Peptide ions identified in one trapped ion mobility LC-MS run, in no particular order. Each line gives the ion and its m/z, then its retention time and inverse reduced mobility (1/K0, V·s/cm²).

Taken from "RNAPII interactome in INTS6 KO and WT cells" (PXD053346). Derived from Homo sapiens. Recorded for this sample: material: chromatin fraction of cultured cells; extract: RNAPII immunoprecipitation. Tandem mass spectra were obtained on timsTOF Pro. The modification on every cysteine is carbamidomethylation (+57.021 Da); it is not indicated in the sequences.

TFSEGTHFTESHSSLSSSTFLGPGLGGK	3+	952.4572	26.2	1.030
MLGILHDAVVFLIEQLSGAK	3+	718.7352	43.0	0.948
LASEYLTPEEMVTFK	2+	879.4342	34.1	1.068
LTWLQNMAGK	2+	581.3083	28.8	0.878
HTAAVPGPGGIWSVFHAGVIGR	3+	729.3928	34.6	1.038
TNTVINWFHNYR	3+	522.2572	28.8	0.797
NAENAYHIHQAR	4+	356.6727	7.4	0.687
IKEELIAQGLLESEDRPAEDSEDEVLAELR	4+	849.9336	36.0	0.921
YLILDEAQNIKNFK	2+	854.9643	30.3	1.164
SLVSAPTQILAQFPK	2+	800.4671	38.3	1.033
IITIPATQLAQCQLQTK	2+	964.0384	30.8	1.186
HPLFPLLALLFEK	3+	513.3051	42.9	0.832
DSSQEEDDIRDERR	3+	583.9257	8.8	0.797
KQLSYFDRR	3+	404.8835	11.5	0.717
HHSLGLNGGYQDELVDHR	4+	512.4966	17.0	0.804
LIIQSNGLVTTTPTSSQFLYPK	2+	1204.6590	34.4	1.262
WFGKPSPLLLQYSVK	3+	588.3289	32.6	0.791
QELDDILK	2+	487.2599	24.7	0.839
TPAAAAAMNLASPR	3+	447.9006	21.6	0.782
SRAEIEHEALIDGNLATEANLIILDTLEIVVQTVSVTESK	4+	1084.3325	43.1	1.034
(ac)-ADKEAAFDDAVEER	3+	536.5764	21.2	0.808
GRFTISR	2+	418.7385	10.9	0.755
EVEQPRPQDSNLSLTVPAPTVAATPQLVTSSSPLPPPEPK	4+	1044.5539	34.3	1.190
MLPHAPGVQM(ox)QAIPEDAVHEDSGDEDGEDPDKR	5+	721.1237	19.0	0.921
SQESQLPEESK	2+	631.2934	9.7	0.879
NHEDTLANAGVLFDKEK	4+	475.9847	22.0	0.797
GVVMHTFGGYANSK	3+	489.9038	17.2	0.790
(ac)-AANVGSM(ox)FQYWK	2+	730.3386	33.7	0.979
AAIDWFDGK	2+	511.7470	29.1	0.800
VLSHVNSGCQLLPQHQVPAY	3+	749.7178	23.2	0.876
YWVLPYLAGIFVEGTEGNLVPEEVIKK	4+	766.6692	42.9	1.023
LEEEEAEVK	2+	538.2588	10.4	0.828
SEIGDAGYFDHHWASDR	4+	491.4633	21.6	0.794
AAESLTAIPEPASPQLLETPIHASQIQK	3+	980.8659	32.6	1.063
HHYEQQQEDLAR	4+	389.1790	7.3	0.713
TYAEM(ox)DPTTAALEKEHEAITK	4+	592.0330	19.3	0.829
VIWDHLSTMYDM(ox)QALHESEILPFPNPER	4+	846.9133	38.3	1.010
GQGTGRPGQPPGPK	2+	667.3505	6.1	0.882
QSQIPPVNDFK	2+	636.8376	21.2	0.907
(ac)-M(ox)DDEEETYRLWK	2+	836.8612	26.3	1.035
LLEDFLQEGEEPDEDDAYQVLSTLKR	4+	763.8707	41.4	0.956
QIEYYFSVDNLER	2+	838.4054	32.8	1.051
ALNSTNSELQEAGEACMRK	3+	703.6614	17.3	0.934
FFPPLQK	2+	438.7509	24.2	0.780
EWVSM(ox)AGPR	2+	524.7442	14.8	0.824
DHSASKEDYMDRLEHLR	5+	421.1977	19.8	0.728
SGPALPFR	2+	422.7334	22.7	0.768
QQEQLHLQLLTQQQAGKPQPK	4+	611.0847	21.0	0.918
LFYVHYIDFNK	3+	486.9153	30.2	0.795